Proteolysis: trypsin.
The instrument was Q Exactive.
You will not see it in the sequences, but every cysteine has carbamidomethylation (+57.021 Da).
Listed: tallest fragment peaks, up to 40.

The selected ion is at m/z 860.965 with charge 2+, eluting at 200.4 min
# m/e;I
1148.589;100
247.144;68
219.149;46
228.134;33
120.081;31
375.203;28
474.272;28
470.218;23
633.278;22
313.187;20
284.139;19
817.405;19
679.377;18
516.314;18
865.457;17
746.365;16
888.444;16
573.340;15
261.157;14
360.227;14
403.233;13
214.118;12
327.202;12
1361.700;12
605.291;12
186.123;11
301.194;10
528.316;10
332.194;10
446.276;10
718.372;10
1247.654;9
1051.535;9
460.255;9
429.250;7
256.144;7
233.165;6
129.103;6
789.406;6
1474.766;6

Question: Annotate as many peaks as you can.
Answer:
261.157: y2
332.194: y3
403.233: y4
516.314: y5
679.377: y6
865.457: y7
1051.535: y8
1148.589: y9
1247.654: y10
1361.700: y11
247.144: b2
360.227: b3
474.272: b4
573.340: b5
129.103: y1-H2O
219.149: a2
446.276: a4
186.123: int. NV-CO
214.118: int. NV
228.134: int. IN
256.144: int. PW-CO
284.139: int. PW
327.202: int. INV
375.203: int. FIN
470.218: int. PWW
633.278: int. PWWY
746.365: int. PWWYL
817.405: int. PWWYLA
120.081: Imm-F

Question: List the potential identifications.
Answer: VFINVPWWYLAANK
Conf.: confident

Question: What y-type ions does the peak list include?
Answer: y2, y3, y4, y5, y6, y7, y8, y9, y10 and y11.